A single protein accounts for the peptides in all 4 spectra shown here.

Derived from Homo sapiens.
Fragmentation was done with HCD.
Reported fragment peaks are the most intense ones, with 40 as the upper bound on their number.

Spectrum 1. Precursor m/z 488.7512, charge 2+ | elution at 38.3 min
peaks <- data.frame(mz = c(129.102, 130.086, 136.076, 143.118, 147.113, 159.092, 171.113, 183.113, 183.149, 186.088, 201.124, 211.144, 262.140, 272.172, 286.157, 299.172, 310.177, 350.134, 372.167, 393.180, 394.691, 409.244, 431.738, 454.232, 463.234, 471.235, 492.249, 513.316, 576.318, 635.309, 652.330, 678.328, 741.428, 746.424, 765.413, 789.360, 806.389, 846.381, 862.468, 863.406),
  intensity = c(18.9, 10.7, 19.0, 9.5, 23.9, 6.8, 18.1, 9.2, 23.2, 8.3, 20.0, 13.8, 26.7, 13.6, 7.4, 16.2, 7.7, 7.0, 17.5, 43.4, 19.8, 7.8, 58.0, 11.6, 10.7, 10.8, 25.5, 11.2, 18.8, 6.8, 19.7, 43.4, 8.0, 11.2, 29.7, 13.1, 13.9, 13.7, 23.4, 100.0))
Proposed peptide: IGQWVMDK [secure]
Explained peaks:
147.113 → y1
262.140 → y2
393.180 → y3
492.249 → y4
678.328 → y5
806.389 → y6
863.406 → y7
171.113 → b2
299.172 → b3
129.102 → y1-H2O
130.086 → y1-NH3
789.360 → y6-NH3
394.691 → y6-H2O++
846.381 → y7-NH3
143.118 → a2
186.088 → int(GQ)
286.157 → int(WV)
372.167 → int(GQW)
471.235 → int(GQWV)
159.092 → W immonium

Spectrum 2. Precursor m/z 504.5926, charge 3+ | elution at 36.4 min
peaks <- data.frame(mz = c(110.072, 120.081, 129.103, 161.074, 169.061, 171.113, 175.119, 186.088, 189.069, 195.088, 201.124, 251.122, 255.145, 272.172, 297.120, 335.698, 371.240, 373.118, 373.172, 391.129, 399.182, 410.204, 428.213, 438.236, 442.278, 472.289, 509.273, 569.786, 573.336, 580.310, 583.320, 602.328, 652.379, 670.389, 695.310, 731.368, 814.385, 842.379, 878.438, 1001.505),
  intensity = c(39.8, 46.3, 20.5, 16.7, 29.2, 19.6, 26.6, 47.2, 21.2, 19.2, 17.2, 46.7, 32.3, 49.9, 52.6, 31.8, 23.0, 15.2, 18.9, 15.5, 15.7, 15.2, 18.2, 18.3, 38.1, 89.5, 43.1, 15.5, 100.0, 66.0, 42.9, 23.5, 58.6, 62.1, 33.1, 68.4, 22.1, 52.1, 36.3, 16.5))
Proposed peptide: GQLGHSDFPTTVPR [secure]
Explained peaks:
175.119 → y1
272.172 → y2
371.240 → y3
472.289 → y4
573.336 → y5
670.389 → y6
335.698 → y6++
186.088 → b2
695.310 → b7
842.379 → b8
255.145 → y2-NH3
652.379 → y6-H2O
1001.505 → y9-H2O
569.786 → y10-H2O++
169.061 → b2-NH3
814.385 → a8
171.113 → int(LG)
195.088 → int(GH)
201.124 → int(TV)
110.072 → H immonium
120.081 → F immonium

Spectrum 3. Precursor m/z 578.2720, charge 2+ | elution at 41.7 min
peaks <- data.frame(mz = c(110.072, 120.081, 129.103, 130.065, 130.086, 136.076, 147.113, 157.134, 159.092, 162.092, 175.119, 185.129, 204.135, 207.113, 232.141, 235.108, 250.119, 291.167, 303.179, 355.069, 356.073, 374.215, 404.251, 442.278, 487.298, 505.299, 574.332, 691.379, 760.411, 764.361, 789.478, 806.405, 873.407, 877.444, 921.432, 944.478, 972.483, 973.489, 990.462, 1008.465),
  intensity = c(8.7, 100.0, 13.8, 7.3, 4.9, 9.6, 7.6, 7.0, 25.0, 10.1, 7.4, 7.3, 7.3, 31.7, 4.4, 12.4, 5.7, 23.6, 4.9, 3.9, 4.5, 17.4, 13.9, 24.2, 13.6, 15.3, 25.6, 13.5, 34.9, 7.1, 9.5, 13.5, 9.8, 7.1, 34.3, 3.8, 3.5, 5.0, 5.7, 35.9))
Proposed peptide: FSDDWTLSGK [secure]
Explained peaks:
147.113 → y1
204.135 → y2
291.167 → y3
404.251 → y4
505.299 → y5
691.379 → y6
806.405 → y7
921.432 → y8
1008.465 → y9
235.108 → b2
129.103 → y1-H2O
130.086 → y1-NH3
990.462 → y9-H2O
207.113 → a2
120.081 → F immonium
159.092 → W immonium

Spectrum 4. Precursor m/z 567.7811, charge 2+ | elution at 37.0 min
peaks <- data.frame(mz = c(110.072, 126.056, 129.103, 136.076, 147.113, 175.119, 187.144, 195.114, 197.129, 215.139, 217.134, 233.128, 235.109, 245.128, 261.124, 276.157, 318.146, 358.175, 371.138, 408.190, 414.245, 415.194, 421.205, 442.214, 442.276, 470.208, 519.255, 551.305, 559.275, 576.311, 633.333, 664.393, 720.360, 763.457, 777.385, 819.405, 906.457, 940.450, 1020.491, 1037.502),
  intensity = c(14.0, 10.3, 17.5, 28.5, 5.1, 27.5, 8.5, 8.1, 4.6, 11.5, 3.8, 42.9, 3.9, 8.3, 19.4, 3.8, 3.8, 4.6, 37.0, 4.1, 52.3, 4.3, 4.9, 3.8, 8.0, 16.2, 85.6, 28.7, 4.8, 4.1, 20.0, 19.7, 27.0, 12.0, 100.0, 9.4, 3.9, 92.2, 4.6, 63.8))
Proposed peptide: PPYGSGSSVQR [secure]
Explained peaks:
175.119 → y1
576.311 → y5
633.333 → y6
720.360 → y7
777.385 → y8
940.450 → y9
1037.502 → y10
519.255 → y10++
195.114 → b2
358.175 → b3
415.194 → b4
233.128 → int(PY-CO)
261.124 → int(PY)
318.146 → int(PYG)
136.076 → Y immonium

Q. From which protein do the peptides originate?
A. Alsin (ALS2, Q96Q42).